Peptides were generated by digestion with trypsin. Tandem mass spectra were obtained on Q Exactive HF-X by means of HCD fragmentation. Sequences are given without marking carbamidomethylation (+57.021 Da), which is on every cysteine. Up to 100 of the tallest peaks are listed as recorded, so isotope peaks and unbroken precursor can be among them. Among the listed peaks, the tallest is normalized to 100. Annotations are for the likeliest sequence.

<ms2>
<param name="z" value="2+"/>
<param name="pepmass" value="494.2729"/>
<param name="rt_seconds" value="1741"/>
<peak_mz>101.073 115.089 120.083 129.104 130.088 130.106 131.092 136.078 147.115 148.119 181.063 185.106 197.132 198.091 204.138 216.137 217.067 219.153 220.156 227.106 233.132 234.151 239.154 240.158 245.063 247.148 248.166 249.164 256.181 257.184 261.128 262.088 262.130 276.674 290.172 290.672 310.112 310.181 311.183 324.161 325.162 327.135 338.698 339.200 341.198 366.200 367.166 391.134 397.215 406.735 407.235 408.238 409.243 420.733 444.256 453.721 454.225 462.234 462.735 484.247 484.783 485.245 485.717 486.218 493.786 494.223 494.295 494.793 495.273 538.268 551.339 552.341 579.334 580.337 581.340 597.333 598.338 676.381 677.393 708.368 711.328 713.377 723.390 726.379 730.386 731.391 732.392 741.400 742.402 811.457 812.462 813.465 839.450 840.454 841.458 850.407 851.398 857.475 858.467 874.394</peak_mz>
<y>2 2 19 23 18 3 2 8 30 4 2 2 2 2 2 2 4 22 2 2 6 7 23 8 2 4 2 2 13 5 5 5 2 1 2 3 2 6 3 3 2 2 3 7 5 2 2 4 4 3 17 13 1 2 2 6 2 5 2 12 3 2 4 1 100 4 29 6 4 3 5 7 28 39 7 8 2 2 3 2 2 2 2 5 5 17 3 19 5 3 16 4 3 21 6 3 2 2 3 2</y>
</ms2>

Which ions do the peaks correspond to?
147.115 -> y1 +K, 204.138 -> y2 +G, 341.198 -> y3 +H, 741.400 -> y7, 247.148 -> b2 +FV, 129.104 -> y1-H2O, 130.088 -> y1-NH3, 723.390 -> y7-H2O, 219.153 -> a2, 120.083 -> immonium F, 130.106 -> y1-H2O iso1, 131.092 -> y1-NH3 iso1, 148.119 -> y1 iso1, 220.156 -> a2 iso1, 742.402 -> y7 iso1

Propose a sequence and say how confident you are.
FVGTEIHGK (prob. 99%)
Likely interfering peptide: M(ox)NELSYSK (2+, m/z 494.23): 262.088 -> b2, 391.134 -> b3, 397.215 -> y3, 484.247 -> y4, 597.333 -> y5, 726.379 -> y6